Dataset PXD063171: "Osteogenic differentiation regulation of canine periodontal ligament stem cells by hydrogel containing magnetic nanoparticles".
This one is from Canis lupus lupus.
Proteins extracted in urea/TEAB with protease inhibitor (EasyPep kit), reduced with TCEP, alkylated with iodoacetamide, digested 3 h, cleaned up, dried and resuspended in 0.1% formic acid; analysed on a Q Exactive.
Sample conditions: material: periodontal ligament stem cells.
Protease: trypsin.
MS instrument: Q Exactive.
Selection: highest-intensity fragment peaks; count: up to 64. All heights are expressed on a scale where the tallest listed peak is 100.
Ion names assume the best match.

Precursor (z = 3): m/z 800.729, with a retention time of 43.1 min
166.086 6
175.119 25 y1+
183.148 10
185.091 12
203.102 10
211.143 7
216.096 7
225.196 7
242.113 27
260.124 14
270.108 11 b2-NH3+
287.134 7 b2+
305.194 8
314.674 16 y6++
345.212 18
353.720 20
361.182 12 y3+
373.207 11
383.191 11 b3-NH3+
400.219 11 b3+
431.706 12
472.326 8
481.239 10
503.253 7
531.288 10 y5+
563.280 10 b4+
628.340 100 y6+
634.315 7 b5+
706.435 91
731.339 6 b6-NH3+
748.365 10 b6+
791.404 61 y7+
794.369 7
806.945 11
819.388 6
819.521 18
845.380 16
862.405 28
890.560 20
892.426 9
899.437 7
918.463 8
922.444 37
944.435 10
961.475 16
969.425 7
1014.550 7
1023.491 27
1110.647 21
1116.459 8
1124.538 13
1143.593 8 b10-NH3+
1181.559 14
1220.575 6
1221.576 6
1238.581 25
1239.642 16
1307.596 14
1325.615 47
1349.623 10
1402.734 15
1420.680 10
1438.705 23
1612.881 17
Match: K[+43.0058]DLYANIVLSGGSTM[+15.9949]YPGIADR [0.35]